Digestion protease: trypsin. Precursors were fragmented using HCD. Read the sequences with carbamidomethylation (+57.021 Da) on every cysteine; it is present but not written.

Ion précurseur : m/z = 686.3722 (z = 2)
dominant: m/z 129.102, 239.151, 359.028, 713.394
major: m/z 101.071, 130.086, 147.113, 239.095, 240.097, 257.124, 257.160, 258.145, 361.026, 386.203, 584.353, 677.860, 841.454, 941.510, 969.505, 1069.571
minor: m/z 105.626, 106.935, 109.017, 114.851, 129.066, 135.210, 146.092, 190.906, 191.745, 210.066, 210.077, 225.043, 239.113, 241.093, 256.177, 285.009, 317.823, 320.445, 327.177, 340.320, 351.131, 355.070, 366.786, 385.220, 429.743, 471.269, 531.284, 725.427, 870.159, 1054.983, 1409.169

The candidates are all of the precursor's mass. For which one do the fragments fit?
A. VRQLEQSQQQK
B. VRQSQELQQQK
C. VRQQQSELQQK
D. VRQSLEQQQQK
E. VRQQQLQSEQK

VRQSLEQQQQK, labeled D. Matched b and y ions per candidate: 5 for A, 6 for B, 3 for C, 8 for D and 2 for E.

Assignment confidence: high
Matched peaks: 147.113 = y1; 531.284 = y4; 256.177 = b2; 471.269 = b4; 584.353 = b5; 713.394 = b6; 841.454 = b7; 969.505 = b8; 129.102 = y1-H2O; 130.086 = y1-NH3; 257.160 = y2-H2O; 258.145 = y2-NH3; 385.220 = y3-H2O; 386.203 = y3-NH3; 239.151 = b2-NH3; 677.860 = precursor-NH3++; 257.124 = QQ internal; 101.071 = immonium Q